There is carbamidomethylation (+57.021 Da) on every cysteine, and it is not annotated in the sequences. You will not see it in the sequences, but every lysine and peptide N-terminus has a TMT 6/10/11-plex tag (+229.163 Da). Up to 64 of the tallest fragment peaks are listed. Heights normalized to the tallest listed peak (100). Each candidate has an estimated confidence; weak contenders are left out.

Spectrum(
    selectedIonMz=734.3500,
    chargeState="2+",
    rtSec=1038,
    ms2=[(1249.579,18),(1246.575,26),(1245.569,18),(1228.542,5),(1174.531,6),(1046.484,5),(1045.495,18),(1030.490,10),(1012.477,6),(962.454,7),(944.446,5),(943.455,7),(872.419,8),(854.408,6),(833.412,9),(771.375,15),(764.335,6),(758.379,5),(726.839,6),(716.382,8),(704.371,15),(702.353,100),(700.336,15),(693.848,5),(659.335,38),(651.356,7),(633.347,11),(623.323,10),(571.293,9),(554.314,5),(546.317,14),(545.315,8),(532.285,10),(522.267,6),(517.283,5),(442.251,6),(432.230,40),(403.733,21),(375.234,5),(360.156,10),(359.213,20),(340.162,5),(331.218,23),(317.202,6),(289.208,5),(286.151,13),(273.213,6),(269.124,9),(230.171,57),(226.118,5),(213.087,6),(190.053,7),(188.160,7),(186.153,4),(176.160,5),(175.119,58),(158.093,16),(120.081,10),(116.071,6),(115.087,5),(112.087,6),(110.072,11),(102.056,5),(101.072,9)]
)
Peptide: EM(+15.99)EEATASAQR (0.90)
Modifications: oxidation on M2; Elemental formula: C55[13C]4H99N16[15N]O24S; Monoisotopic mass: 1466.6874 Da; Precursor mass error: -1.3 ppm; Backbone bonds with an ion: 6 of 10; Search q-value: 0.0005; Protein match: Vacuolar protein sorting-associated protein 18 homolog (Vps18, Q8R307); Taxon: Mus musculus; Residues the ladder does not order: A5-T6, A7-Q10
Assignments:
- imm. Q, 101.07
- imm. E, 102.06
- imm. R-17, 112.09
- y1-17, 158.09
- y1, 175.12
- whole tag, 230.17
- y2-17, 286.15
- a1, 331.22
- b1, 359.21
- b2-64, 442.25
- y5, 532.29
- b3-64, 571.29
- b4-64, 700.34
- precursor-64^2, 702.35
- y7, 704.37
- b4, 764.34
- b5-64, 771.38
- y8, 833.41
- b6-64, 872.42
- b7-64, 943.46
- y9-18, 944.45
- y9, 962.45
- b8-64, 1030.49
- y10-64, 1045.50

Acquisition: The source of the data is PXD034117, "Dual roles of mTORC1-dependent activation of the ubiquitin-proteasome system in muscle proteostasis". The material is from Mus musculus. Recorded for this sample: material: skeletal muscle. Protease: trypsin. Instrument used: Q Exactive HF.